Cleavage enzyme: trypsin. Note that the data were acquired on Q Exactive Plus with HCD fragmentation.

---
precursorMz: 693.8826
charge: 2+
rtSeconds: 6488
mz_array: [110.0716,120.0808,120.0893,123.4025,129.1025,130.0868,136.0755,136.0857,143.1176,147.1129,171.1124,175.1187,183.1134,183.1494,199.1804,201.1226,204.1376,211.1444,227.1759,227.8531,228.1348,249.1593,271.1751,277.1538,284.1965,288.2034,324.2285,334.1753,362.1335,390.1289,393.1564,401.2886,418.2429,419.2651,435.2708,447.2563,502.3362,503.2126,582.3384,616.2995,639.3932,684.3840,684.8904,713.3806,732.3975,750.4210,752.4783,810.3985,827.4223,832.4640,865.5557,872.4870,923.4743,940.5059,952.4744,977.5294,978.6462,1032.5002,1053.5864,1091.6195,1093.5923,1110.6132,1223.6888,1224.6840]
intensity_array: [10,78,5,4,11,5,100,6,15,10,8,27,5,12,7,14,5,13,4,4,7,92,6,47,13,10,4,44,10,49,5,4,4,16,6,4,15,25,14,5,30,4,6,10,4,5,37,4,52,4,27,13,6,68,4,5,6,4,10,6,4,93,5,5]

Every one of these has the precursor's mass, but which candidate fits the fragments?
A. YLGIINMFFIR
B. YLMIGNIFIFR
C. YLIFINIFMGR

Option: A; peptide: YLGIINMFFIR. Matches among the b and y ions: 13 for A, 6 for B and 4 for C.

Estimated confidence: secure, 99%
Ions assigned: 120.0808 is imm. F, 136.0755 is imm. Y, 143.1176 is int(LG-CO), 171.1124 is int(LG), 175.1187 is y1, 199.1804 is int(II-CO), 227.1759 is int(II), 228.1348 is int(IN), 249.1593 is a2, 271.1751 is y2-NH3, 277.1538 is b2, 284.1965 is int(LGI), 288.2034 is y2, 334.1753 is b3, 393.1564 is int(NMF), 418.2429 is y3-NH3, 419.2651 is a4, 435.2708 is y3, 447.2563 is b4, 582.3384 is y4, 713.3806 is y5, 810.3985 is y6-NH3, 827.4223 is y6, 923.4743 is y7-NH3, 940.5059 is y7, 1053.5864 is y8, 1093.5923 is y9-NH3, 1110.6132 is y9, 1223.6888 is y10, 1224.6840 is y10 isotope